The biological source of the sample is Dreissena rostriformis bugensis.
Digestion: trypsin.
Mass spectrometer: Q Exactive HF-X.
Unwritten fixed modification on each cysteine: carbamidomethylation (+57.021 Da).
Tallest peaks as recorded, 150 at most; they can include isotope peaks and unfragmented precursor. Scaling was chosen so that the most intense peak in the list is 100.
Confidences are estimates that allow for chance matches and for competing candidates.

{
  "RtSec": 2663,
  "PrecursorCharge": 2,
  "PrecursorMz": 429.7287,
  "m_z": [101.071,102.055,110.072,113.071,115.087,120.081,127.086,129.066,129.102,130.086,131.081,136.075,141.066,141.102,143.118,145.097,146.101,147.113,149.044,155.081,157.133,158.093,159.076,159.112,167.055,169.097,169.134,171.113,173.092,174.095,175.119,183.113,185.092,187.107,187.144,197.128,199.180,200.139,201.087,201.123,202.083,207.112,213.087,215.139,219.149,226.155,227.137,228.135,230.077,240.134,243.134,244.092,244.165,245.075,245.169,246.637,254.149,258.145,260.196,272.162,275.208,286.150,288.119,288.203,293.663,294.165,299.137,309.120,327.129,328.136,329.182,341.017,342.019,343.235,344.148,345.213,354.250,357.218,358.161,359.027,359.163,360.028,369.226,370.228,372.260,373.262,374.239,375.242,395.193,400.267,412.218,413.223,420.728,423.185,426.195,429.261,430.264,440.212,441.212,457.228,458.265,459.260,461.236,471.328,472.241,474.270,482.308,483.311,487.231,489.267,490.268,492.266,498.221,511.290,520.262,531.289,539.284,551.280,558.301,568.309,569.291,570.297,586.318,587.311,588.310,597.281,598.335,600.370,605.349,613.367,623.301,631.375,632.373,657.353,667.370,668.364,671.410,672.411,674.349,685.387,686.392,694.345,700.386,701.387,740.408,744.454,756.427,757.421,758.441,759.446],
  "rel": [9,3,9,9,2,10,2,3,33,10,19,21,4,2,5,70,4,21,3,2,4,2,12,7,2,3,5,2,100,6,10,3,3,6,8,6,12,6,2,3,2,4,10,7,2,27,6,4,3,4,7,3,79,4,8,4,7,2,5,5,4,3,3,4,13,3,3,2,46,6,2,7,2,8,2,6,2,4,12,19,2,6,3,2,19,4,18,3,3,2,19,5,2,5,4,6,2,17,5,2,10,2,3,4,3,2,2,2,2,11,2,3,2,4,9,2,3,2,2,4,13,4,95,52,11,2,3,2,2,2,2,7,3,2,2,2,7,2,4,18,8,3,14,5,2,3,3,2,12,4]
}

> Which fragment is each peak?
147.113 → y1
244.165 → y2
343.235 → y3
458.265 → y4
587.311 → y5
700.386 → y6
159.076 → b2
272.162 → b3
129.102 → y1-H2O
130.086 → y1-NH3
226.155 → y2-H2O
227.137 → y2-NH3
569.291 → y5-H2O
141.066 → b2-H2O
254.149 → b3-H2O
498.221 → b5-H2O
597.281 → b6-H2O
694.345 → b7-H2O
131.081 → a2
420.728 → precursor-H2O(2+)
344.148 → EDV internal
358.161 → IED internal
457.228 → IEDV internal
102.055 → immonium E
245.169 → y2 isotope
359.163 → IED internal isotope
570.297 → y5-H2O isotope
588.310 → y5 isotope
701.387 → y6 isotope

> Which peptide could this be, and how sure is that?
* GTIEDVPK (high)

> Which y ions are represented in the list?
y1, y2, y3, y4, y5 and y6.

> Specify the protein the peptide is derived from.
Uncharacterized protein (DPMN_010682, A0A9D4N0C4, Dreissena polymorpha), residues 3 to 10.

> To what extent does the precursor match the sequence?
We calculate m/z 429.7320, so the error is -7.7 ppm.